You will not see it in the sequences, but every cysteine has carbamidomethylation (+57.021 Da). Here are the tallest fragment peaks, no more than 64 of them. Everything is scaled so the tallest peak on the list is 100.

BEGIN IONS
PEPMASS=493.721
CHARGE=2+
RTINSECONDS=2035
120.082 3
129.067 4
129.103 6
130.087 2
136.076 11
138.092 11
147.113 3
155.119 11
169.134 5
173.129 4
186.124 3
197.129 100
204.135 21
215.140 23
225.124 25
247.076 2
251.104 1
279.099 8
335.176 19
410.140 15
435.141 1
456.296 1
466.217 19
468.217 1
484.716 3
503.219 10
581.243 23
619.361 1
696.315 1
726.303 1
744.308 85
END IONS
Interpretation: [+42.0106]-SIYDMMGK (prob. 0.99)
Calculated monoisotopic mass: 985.4249 Da
Share of listed intensity explained: 66%
Protein match: A-type potassium channel modulatory protein KCNIP2 (KCNIP2, Q9NS61)
Position in protein: 207-214
Measured neutral mass: 985.427 Da
Assignments: 147.113 = y1 | 204.135 = y2 | 335.176 = y3 | 466.217 = y4 | 581.243 = y5 | 744.308 = y6 | 129.103 = y1-H2O | 130.087 = y1-NH3 | 186.124 = y2-H2O | 726.303 = y6-H2O | 225.124 = b2-H2O | 503.219 = b4-H2O | 215.140 = a2 | 484.716 = parent-H2O^2+ | 247.076 = int DM | 251.104 = int YD-CO | 279.099 = int YD | 410.140 = int YDM | 435.141 = int DMMG | 136.076 = Imm-Y

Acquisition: The analysed material came from Homo sapiens. The sample was digested using trypsin. Fragmentation method: HCD.